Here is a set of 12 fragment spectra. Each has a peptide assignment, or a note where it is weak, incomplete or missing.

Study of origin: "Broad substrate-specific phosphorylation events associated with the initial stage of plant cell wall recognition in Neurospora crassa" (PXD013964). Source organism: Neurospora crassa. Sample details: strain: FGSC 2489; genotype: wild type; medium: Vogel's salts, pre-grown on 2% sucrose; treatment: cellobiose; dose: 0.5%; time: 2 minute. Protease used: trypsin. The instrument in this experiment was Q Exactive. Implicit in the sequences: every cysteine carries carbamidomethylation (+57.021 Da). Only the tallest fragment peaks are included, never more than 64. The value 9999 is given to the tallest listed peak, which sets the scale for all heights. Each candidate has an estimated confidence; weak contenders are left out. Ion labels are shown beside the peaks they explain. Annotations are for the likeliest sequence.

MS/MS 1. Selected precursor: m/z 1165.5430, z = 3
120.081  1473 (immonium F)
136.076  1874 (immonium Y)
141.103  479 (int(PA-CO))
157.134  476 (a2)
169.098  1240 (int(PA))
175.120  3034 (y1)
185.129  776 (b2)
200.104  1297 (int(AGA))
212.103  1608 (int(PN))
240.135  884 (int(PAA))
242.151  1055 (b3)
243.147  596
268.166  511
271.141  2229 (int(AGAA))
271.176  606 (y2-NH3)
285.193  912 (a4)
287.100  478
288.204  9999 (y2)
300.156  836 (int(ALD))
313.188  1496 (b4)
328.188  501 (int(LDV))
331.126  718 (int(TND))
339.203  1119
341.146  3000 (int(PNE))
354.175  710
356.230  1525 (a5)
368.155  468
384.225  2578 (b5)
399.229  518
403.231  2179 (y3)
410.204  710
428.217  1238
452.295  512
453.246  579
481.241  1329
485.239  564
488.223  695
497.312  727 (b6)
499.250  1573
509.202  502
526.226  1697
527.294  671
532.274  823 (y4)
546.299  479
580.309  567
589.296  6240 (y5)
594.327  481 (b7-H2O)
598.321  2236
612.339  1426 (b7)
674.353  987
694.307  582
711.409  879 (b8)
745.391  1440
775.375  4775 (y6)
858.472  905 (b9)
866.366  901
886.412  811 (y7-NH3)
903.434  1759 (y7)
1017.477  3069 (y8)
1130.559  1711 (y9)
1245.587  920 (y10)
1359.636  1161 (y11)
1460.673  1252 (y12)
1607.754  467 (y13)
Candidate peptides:
1. IAGAALDVFPNEPAAN[Deamidated]GDYFTNDLNQWGEDLR | moderate, 65%
2. IAGAALDVFPN[Deamidated]EPAANGDYFTNDLNQWGEDLR | very low, 15%
3. IAGAALDVFPNEPAANGDYFTNDLNQWGEDLR isolated at M+1 | very low, 10%
Either deamidation, or the instrument picked a heavier isotope.

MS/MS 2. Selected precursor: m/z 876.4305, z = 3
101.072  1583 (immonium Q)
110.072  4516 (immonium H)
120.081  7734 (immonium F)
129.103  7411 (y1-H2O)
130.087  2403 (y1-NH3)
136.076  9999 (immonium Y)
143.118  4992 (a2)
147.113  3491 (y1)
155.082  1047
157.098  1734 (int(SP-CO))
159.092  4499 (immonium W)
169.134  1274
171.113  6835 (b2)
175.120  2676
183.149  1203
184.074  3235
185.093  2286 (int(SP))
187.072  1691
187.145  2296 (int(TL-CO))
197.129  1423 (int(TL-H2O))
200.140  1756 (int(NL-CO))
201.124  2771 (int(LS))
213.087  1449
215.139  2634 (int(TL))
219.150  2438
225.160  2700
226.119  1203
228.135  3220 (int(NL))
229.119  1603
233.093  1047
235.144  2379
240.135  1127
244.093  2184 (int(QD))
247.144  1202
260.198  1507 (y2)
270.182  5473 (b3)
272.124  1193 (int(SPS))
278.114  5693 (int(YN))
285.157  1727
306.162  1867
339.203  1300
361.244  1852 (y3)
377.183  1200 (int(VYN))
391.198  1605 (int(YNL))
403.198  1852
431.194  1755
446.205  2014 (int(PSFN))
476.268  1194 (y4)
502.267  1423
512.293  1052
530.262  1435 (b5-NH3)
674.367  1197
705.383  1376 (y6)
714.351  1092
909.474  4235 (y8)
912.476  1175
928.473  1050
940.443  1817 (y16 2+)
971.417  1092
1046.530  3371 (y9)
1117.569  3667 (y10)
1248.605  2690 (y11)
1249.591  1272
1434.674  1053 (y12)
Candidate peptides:
1. GLVYNLSPSFNWMAHGFTQDTLK isolated at M+1 | high, 95%
2. GLVYN[Deamidated]LSPSFNWMAHGFTQDTLK | very low, 5%
Either deamidation, or the instrument picked a heavier isotope.

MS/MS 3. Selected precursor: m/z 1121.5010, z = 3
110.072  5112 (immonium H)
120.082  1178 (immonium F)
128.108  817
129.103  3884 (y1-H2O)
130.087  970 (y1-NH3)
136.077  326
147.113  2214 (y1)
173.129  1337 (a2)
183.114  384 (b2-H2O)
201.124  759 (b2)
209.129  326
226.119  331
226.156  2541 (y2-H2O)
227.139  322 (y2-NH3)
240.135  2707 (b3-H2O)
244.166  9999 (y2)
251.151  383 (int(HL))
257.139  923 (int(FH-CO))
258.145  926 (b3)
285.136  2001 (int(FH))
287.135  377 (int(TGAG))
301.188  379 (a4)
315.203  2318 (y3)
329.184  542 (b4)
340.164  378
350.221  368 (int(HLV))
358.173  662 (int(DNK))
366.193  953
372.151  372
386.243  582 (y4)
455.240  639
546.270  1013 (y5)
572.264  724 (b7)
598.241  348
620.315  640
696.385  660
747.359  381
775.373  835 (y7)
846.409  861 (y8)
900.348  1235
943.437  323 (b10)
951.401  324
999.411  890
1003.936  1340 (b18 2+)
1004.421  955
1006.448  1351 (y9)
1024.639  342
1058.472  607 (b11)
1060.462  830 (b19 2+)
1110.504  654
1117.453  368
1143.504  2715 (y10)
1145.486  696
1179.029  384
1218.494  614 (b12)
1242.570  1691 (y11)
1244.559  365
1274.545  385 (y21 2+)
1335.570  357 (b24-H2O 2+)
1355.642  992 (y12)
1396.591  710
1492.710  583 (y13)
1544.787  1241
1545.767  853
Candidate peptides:
1. VTGAGADNKEDCVEEFFHLVHCATQCAAPK isolated at M+1 | high, 95%

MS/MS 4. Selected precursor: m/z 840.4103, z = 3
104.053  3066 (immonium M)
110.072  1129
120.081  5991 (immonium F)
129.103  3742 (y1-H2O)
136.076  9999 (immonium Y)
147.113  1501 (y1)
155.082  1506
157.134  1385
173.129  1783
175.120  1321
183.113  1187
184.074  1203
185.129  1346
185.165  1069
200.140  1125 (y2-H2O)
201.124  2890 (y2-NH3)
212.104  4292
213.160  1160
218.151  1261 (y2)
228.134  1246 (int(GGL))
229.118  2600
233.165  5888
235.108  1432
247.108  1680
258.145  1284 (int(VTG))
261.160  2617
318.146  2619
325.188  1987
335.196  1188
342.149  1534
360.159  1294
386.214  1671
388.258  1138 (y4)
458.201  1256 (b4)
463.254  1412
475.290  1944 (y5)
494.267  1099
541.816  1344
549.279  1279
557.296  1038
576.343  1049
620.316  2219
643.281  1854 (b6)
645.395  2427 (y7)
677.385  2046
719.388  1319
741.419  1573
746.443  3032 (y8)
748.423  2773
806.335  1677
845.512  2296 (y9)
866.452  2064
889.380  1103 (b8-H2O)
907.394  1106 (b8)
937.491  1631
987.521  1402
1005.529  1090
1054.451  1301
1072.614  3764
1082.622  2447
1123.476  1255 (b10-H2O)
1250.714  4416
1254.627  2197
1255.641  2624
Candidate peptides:
1. RADDGQYTFSMSSGGLVTGLSGLAK isolated at M+1 | very high, 99%

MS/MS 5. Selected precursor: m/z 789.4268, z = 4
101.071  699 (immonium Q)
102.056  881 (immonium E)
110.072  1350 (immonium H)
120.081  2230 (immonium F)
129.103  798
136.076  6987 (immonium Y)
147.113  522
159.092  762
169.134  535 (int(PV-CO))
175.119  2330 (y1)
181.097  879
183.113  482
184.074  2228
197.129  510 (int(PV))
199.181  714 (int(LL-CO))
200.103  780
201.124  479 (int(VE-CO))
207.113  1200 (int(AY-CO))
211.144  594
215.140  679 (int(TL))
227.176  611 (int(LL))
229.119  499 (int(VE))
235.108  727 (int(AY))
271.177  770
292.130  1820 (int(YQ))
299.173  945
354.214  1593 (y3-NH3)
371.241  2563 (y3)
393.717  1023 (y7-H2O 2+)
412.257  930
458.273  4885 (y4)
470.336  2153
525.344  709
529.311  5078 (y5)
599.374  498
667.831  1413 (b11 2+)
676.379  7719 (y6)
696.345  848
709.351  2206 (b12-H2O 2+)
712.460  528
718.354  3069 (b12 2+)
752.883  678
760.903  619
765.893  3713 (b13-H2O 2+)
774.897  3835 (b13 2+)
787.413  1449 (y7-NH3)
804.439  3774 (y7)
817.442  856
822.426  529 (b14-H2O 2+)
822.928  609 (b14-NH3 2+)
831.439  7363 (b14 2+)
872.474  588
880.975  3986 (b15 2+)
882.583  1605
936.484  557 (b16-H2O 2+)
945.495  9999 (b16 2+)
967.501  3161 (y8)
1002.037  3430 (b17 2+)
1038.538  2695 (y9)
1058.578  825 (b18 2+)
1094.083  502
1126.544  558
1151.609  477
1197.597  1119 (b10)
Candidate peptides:
1. MRPELEQELAHTLLVELLAYQFASPVR isolated at M+1 | very high, 99%

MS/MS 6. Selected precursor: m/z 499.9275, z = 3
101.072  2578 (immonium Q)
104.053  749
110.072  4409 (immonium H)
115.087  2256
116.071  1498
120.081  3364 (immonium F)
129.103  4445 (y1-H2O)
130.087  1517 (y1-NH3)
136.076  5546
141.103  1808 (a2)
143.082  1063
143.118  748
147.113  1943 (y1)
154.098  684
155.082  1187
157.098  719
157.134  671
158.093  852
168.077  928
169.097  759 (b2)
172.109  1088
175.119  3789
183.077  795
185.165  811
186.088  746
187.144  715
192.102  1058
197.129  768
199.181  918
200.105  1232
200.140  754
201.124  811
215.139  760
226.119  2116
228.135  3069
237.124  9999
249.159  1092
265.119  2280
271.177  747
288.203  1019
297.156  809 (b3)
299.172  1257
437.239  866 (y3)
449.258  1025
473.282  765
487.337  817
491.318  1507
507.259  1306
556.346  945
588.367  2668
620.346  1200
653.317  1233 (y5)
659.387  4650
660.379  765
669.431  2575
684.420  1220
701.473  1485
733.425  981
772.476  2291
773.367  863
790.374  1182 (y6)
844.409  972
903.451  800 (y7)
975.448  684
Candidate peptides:
1. APQAAGVIHTDFE[Methyl]K | moderate, 70%
2. something else | very low, 30%

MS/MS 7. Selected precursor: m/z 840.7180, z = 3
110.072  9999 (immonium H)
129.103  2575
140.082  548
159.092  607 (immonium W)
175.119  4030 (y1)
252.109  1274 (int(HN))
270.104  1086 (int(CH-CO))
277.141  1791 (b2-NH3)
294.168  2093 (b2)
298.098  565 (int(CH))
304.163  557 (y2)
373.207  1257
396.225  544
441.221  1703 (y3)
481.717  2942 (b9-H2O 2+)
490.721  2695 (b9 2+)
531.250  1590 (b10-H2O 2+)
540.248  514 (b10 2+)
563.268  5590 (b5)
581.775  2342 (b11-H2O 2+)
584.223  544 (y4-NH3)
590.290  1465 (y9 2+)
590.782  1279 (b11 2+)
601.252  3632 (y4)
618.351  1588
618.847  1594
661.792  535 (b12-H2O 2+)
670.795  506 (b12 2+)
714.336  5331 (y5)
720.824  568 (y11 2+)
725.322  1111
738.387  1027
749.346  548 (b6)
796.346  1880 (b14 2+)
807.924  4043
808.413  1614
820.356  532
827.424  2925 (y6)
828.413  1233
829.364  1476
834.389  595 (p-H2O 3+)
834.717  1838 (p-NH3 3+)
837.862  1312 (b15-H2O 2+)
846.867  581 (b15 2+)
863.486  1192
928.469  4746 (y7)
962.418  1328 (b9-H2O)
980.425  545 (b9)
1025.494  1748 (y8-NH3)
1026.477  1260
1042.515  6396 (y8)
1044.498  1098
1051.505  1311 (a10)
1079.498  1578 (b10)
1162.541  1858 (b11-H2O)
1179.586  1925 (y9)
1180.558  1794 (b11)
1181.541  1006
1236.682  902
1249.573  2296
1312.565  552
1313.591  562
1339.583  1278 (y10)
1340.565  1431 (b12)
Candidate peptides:
1. HRGPDWSGSVTCHNTILCHER isolated at M+1 | very high, 99%

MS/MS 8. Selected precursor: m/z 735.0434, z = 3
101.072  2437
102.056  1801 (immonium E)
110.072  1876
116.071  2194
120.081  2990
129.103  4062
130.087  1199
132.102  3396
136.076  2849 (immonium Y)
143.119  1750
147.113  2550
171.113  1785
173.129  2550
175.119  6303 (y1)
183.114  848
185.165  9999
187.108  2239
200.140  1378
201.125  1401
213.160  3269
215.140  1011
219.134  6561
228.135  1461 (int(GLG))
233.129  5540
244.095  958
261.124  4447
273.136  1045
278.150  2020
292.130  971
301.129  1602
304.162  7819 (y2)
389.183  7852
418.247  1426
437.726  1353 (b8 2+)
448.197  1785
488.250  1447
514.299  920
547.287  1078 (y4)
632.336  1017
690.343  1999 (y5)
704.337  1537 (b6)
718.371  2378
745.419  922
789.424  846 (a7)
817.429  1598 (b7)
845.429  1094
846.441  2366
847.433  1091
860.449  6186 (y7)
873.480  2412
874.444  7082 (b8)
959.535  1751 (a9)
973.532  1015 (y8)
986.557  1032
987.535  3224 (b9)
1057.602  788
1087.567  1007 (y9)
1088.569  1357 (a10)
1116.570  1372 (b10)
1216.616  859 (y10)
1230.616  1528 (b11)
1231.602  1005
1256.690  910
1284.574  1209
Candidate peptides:
1. RPYTEGLGLENIGLE[Methyl]KDER | high, 85%
2. something else | very low, 15%

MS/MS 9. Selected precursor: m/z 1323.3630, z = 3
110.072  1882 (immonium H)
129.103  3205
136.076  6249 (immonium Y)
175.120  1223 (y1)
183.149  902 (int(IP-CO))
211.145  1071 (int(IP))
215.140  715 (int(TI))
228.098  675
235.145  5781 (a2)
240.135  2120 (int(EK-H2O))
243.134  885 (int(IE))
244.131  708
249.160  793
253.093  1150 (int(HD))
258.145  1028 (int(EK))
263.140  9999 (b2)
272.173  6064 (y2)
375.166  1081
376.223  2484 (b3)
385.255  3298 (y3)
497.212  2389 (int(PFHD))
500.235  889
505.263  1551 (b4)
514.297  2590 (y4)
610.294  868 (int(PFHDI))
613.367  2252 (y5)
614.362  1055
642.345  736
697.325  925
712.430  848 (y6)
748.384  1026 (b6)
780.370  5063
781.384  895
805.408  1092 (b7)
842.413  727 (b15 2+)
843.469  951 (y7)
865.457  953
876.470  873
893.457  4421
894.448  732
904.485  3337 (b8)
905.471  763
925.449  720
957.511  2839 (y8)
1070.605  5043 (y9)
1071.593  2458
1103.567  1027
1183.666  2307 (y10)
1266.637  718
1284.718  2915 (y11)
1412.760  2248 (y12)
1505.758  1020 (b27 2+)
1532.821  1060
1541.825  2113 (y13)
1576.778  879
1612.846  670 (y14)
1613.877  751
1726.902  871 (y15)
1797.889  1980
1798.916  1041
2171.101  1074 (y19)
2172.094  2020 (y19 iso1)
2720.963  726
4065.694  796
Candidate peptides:
1. VYIEKDGVPVSPFHDIPLYANAEQTILNMVVEIPR isolated at M+1 | high, 95%

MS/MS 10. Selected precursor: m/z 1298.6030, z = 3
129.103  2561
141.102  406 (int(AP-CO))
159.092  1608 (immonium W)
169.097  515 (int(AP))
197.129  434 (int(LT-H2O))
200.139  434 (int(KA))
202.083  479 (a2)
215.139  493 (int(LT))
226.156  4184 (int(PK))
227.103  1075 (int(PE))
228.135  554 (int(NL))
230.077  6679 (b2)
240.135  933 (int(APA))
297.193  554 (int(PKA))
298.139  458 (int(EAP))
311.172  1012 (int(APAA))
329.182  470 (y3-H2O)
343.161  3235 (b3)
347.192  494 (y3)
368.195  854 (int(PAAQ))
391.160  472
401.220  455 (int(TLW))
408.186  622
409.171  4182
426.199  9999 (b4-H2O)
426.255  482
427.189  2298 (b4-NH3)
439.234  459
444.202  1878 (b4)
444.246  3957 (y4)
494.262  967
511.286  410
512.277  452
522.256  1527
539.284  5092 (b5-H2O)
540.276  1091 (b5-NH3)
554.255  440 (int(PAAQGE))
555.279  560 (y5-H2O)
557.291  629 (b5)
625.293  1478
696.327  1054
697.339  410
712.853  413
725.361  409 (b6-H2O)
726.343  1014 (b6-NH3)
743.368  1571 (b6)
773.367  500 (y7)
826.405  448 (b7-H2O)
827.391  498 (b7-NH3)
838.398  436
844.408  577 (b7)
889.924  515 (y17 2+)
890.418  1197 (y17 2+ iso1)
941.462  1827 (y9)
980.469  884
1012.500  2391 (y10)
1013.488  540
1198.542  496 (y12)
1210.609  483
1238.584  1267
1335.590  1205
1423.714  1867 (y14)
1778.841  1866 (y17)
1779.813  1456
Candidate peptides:
1. DNLTLWTSSEAEAPAAQGEAAPEEPKADAPAAEEPKAE isolated at M+2 | moderate, 75%
2. DNLTLWTSSEAEAPAAQ[Deamidated]GEAAPEEPKADAPAAEEPKAE isolated at M+1 | very low, 15%
Either deamidation, or the instrument picked a heavier isotope.

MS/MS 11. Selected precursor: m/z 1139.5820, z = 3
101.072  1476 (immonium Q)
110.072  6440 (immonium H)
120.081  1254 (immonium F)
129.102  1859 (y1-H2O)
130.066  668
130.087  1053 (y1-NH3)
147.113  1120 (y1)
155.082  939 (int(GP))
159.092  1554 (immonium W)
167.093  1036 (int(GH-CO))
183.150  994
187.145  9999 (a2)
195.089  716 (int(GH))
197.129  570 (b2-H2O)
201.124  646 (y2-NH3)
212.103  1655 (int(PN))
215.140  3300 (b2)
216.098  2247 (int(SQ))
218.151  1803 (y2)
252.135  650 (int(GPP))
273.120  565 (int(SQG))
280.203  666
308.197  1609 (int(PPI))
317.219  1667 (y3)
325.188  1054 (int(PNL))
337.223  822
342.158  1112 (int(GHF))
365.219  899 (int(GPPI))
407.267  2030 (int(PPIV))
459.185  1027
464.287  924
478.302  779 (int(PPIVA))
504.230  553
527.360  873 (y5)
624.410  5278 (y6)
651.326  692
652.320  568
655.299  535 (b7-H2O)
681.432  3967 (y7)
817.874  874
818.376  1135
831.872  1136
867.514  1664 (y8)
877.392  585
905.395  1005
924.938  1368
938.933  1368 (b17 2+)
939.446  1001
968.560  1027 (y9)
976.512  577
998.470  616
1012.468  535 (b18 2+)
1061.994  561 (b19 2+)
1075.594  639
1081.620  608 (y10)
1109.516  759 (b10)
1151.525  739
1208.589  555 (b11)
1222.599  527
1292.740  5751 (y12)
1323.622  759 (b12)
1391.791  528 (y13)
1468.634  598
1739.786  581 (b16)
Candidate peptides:
1. TISQGADWLHVDIMDGHFVPNLTWGPPIVAK isolated at M+2 | very high, 99%

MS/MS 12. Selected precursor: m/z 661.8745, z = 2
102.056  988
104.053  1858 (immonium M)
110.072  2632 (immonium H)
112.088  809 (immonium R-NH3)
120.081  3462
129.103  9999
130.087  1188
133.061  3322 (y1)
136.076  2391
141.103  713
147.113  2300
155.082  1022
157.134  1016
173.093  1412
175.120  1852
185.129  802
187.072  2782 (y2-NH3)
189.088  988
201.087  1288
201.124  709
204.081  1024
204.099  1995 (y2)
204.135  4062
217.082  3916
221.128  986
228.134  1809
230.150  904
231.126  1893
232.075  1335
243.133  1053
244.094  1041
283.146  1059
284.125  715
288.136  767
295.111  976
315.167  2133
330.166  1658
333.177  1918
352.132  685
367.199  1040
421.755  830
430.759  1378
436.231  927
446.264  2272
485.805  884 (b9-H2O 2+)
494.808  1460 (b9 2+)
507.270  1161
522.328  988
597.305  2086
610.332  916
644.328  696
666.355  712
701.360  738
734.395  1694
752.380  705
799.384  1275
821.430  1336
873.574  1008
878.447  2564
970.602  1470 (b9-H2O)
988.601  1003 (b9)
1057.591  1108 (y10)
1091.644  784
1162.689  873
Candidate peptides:
1. KHVRPGLLSMAN | moderate, 75%
2. something else | very low, 25%